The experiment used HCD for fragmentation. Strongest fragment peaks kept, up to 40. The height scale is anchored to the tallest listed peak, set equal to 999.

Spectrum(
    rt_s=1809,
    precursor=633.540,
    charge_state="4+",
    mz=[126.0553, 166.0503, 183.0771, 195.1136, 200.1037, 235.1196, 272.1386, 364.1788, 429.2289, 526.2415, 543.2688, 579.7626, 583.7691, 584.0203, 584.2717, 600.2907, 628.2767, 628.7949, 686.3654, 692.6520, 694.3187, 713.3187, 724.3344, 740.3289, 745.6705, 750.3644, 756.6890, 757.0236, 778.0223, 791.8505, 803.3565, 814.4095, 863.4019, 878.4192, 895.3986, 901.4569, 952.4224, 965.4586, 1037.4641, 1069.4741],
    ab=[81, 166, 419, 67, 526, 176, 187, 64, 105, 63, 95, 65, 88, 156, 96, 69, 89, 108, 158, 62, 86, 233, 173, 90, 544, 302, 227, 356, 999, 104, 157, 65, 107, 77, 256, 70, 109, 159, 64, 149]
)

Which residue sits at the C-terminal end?
R (arginine).

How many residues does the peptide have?
Residues: 23.

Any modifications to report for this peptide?
Yes, oxidation on M20.

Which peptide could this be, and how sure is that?
AQPPPHNPSSMMGPHSQPFM(ox)SPR
Confidence: confident

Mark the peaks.
* 778.0223 = y21+++
* 745.6705 = y20+++
* 200.1037 = b2
* 183.0771 = b2-NH3
* 750.3644 = y6
* 895.3986 = y16++
* 713.3187 = y19+++
* 235.1196 = internal PH
* 965.4586 = y8
* 686.3654 = y6-CH4SO
* 803.3565 = y14++
* 584.0203 = y21++++ isotope
* 1069.4741 = y19++
* 952.4224 = y17++
* 628.7949 = y11++
* 863.4019 = y16-CH4SO++
* 429.2289 = internal PPPH
* 584.2717 = y21++++ 2nd isotope
* 543.2688 = internal PPPHN
* 583.7691 = y21++++
* 694.3187 = y12++
* 878.4192 = y7
* 901.4569 = y8-CH4SO
* 600.2907 = y10++
* 195.1136 = internal PP